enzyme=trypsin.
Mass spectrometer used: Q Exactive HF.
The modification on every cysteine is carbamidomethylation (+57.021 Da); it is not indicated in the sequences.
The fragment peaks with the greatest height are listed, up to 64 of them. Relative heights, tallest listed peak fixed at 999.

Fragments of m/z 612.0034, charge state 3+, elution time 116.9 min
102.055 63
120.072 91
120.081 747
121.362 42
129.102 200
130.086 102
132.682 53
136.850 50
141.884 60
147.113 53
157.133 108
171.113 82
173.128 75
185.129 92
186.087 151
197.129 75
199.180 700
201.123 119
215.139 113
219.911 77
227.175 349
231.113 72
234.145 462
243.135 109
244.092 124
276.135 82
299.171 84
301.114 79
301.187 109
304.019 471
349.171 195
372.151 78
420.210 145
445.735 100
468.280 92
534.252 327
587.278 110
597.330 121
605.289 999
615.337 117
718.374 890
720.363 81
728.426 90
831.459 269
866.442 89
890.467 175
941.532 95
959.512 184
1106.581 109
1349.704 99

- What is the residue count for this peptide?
  18 residues long.

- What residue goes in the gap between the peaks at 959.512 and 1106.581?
  Measured gap 147.069 versus residue mass 147.068: a match to phenylalanine (F).

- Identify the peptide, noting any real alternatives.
  1) LIATSLEFGAIIANADSK, probability 0.98

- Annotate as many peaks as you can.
  102.055 Imm-E, 120.081 Imm-F, 129.102 y_1-H2O, 130.086 y_1-NH3, 147.113 y_1, 157.133 internal-IA-CO, 173.128 internal-SL-CO, 185.129 internal-IA, 186.087 internal-AN, 199.180 a_2, 201.123 internal-SL, 215.139 internal-LE-CO, 227.175 b_2, 234.145 y_2, 243.135 internal-LE, 276.135 internal-FGA, 299.171 internal-IAN, 301.114 internal-NAD, 349.171 y_3, 372.151 internal-ANAD, 420.210 y_4, 468.280 b_5-H2O, 534.252 y_5, 587.278 y_6-H2O, 605.289 y_6, 718.374 y_7, 728.426 b_7, 831.459 y_8, 959.512 y_10, 1106.581 y_11

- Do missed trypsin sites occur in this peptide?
  There are none.

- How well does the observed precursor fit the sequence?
  Computed m/z 612.0034, giving 0.0 ppm error.

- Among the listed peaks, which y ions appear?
  y1, y2, y3, y4, y5, y6, y7, y8, y10 and y11.